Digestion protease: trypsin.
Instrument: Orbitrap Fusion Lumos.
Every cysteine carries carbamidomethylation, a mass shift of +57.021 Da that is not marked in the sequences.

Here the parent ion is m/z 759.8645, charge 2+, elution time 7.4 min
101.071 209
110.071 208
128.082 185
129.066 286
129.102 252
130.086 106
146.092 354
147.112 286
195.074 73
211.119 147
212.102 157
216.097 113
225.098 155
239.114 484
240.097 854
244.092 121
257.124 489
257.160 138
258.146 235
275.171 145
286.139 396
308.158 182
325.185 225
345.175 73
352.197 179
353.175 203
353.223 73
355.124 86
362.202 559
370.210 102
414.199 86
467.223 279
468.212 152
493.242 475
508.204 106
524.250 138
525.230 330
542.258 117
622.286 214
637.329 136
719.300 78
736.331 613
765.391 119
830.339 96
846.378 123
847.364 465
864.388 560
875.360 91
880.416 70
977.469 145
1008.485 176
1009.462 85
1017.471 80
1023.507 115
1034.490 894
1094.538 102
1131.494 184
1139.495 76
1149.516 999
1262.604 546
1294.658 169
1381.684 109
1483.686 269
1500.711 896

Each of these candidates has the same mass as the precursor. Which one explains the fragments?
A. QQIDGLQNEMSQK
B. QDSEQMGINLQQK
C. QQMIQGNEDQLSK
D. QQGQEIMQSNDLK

Option A, QQIDGLQNEMSQK.

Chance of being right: 99%
Annotation:
1149.516  y10
1034.490  y9
240.097  b2-NH3
736.331  y6
864.388  y7
362.202  y3
1262.604  y11
257.124  b2
239.114  b2-H2O
493.242  y4
847.364  y7-NH3
286.139  IDG internal
525.230  b5-NH3
147.112  y1
467.223  b4-H2O
129.102  y1-H2O
258.146  y2-NH3
622.286  y5
101.071  a1
1131.494  y10-H2O
352.197  b3-H2O
1008.485  b9-H2O
468.212  b4-NH3
275.171  y2
977.469  y8
524.250  b5-H2O
257.160  y2-H2O
637.329  b6-H2O
846.378  y7-H2O
244.092  NE internal
765.391  b7-H2O
542.258  b5
216.097  SQ internal
130.086  y1-NH3
370.210  b3
414.199  QIDG internal
1009.462  b9-NH3
1017.471  y9-NH3
719.300  y6-NH3
345.175  y3-NH3
880.416  b8-NH3